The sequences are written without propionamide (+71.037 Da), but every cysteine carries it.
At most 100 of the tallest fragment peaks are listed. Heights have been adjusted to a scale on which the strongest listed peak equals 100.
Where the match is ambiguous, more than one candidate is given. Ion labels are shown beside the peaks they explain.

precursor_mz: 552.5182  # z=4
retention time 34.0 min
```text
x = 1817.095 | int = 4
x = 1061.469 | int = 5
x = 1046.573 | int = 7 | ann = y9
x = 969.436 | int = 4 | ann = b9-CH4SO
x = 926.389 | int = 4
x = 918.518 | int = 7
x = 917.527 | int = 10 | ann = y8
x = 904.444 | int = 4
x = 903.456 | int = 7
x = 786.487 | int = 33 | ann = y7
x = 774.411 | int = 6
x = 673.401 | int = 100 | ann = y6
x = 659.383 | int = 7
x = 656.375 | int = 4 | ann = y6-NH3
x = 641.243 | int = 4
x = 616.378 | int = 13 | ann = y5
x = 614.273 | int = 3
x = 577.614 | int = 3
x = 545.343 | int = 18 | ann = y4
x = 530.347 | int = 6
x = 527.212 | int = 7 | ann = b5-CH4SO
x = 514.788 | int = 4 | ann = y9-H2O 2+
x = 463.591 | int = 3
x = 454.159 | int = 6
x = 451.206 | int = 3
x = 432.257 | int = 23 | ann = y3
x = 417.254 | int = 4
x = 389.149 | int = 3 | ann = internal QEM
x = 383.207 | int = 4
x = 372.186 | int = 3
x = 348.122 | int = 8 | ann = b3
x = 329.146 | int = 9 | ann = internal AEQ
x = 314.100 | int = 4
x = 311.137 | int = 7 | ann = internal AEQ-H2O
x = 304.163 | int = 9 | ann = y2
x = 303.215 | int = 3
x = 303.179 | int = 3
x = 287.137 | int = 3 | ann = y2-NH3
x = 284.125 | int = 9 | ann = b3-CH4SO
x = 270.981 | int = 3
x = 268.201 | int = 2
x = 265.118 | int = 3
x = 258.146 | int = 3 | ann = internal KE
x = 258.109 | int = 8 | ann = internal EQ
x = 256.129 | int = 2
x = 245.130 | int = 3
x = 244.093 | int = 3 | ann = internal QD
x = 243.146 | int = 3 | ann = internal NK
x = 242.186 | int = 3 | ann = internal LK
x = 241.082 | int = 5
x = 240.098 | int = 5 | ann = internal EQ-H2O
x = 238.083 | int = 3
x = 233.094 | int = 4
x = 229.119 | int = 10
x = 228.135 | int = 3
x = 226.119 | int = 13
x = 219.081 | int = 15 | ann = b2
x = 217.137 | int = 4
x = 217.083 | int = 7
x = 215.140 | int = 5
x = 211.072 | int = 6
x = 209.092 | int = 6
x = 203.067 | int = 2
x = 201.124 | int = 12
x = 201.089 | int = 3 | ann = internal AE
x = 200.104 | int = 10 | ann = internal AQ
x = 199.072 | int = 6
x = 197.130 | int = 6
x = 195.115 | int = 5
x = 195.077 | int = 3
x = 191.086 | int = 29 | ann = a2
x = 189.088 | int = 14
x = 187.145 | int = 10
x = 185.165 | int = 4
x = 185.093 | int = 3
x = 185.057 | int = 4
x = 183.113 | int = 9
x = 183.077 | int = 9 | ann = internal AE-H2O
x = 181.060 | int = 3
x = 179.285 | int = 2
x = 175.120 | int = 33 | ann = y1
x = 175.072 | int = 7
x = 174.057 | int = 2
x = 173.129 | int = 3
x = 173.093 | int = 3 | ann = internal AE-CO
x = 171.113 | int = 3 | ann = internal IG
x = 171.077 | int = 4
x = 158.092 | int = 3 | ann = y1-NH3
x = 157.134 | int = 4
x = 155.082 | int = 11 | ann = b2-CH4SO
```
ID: M[+15.9949]AEQDNKEAQEMIGALKER
Match probability: 0.99
Mods: oxidation on M1
Molecular formula: C89H151N27O34S2
Monoisotopic mass: 2206.0358 Da
Precursor error: +3.6 ppm
Share of listed intensity explained: 60%
Backbone bonds with an ion: 11 of 18
Organism: Homo sapiens
Precursor neutral mass: 2206.044 Da

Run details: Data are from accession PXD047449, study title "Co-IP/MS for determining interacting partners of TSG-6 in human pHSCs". Material from Homo sapiens was analysed. Experimental condition: material: primary hepatic stellate cells; treatment: recombinant His-tagged TSG-6; time: 2 h; extract: anti-His tag co-immunoprecipitation. Proteins were subjected to digestion with trypsin. Mass spectrometer Orbitrap Fusion, fragmentation HCD.